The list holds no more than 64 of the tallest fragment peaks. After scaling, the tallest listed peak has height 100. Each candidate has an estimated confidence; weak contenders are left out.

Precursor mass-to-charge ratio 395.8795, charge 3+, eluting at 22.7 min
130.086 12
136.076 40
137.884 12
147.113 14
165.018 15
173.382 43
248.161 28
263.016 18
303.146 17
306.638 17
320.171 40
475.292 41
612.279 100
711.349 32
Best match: YRYEVLNTK
Est. probability: 99%
Could also be: none
Monoisotopic mass: 1184.6190 Da | Error: -1.9 ppm | Matched intensity: 79% | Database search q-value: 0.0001 | Protein's organism: Ferrimicrobium acidiphilum | Precursor neutral mass: 1184.617 Da | Order not shown by the fragments: Y1-R2, Y3-E4, L6-N7
Ions assigned: 130.086 [y1-NH3]; 136.076 [imm. Y]; 147.113 [y1]; 248.161 [y2]; 303.146 [b2-NH3]; 306.638 [b4^2]; 320.171 [b2]; 475.292 [y4]; 612.279 [b4]; 711.349 [b5]

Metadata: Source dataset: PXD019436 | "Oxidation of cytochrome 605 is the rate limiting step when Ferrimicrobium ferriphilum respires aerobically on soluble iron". The biological source of the sample is Ferrimicrobium acidiphilum DSM 19497. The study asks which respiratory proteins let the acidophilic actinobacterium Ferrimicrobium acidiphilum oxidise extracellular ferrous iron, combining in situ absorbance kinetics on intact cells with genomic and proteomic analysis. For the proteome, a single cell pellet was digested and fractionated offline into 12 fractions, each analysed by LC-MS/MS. Sample conditions: strain: DSM 19497; material: cells. Digest: trypsin. The spectra come from Orbitrap Fusion, and fragmentation was by HCD.